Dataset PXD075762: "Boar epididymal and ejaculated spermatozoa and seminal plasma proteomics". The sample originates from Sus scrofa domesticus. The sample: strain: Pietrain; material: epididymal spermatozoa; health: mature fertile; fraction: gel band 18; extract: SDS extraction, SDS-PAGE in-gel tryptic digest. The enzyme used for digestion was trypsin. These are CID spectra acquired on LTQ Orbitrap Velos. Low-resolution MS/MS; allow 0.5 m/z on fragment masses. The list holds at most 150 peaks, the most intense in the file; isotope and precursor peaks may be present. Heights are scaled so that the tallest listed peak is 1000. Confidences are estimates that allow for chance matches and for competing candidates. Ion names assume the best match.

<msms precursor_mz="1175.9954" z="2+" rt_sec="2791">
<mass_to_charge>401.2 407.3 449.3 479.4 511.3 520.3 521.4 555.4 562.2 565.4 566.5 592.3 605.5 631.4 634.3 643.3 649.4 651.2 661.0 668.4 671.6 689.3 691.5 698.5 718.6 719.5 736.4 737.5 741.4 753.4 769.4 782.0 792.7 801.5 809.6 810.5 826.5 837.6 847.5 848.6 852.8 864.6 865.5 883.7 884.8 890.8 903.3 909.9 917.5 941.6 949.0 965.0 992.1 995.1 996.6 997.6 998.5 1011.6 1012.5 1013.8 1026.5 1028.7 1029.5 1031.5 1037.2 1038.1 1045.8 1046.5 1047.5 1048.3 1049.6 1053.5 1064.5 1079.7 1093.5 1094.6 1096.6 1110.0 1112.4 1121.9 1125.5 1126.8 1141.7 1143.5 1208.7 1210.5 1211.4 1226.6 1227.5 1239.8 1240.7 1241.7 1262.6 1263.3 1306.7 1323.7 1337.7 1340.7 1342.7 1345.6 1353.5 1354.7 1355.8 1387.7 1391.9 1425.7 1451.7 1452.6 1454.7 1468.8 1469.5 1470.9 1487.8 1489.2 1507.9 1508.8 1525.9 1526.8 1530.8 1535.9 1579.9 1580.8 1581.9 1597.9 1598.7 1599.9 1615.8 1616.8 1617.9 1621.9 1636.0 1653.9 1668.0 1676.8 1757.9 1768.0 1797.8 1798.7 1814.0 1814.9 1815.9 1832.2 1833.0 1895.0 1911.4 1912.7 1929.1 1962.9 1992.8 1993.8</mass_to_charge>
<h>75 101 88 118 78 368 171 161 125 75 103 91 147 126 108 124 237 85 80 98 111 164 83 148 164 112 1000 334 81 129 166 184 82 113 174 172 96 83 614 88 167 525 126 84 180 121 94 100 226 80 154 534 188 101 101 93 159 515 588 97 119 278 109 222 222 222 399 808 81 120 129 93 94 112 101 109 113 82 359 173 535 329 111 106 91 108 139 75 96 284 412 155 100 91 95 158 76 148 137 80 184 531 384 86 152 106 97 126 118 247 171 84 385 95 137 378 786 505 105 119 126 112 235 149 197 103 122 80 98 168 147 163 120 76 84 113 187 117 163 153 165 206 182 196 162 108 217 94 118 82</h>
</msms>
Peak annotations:
  520.3 y4
  649.4 y5
  736.4 y6
  864.6 y7
  1011.6 y8
  1125.5 y9
  1239.8 y10
  1353.5 y11
  1468.8 y12
  1525.9 y13
  1653.9 y14
  698.5 b6
  826.5 b7
  883.7 b8
  998.5 b9
  1112.4 b10
  1226.6 b11
  1340.7 b12
  1487.8 b13
  1615.8 b14
  631.4 y5-H2O
  847.5 y7-NH3
  1094.6 b10-H2O
  1208.7 b11-H2O
  1323.7 b12-NH3
  1814.0 y15 or b16-H2O
  521.4 y4 isotope
  737.5 y6 isotope
  848.6 y7-NH3 isotope
  1526.8 y13 isotope
  1616.8 b14 isotope
Call: FIYGGC(cam)QGN(deam)NNNFQSENVC(cam)K - medium; FIYGGC(cam)QGNN(deam)NNFQSENVC(cam)K - very low
Same sequence; the site is what is uncertain.